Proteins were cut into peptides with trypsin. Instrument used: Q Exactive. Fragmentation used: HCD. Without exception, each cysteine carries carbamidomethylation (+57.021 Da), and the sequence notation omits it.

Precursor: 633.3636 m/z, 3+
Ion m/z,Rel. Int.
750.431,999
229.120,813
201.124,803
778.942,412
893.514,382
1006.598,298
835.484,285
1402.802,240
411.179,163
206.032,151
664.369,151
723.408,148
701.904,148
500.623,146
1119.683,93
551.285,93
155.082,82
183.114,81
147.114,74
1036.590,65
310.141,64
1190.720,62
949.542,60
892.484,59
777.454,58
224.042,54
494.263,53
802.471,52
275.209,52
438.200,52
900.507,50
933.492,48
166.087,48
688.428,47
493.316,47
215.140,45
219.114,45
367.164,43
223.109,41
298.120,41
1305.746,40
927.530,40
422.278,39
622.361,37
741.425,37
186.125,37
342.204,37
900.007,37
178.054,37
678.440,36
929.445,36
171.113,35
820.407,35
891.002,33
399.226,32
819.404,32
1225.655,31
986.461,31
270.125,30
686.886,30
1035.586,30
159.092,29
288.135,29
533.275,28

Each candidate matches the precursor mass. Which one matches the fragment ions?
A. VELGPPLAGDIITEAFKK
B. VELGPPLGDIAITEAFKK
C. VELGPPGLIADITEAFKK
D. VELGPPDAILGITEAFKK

Answer: D (VELGPPDAILGITEAFKK). The counts of b and y ions that match are 17 for A, 16 for B, 16 for C and 21 for D.

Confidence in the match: 99%
Peak identities:
147.114	y1
155.082	int GP
171.113	int LG
201.124	a2
215.140	int IT
219.114	int AF
229.120	b2
275.209	y2
310.141	int PPD
342.204	b3
367.164	int GPPD
399.226	b4
422.278	y3
493.316	y4
494.263	int PPDAI
622.361	y5
701.904	y13 2+
723.408	y6
741.425	y14-H2O 2+
750.431	y14 2+
778.942	y15 2+
835.484	y16 2+
891.002	y17-H2O 2+
892.484	b9
893.514	y8
900.007	y17 2+
900.507	y17 2+ isotope
949.542	precursor 2+
1006.598	y9
1119.683	y10
1190.720	y11
1305.746	y12
1402.802	y13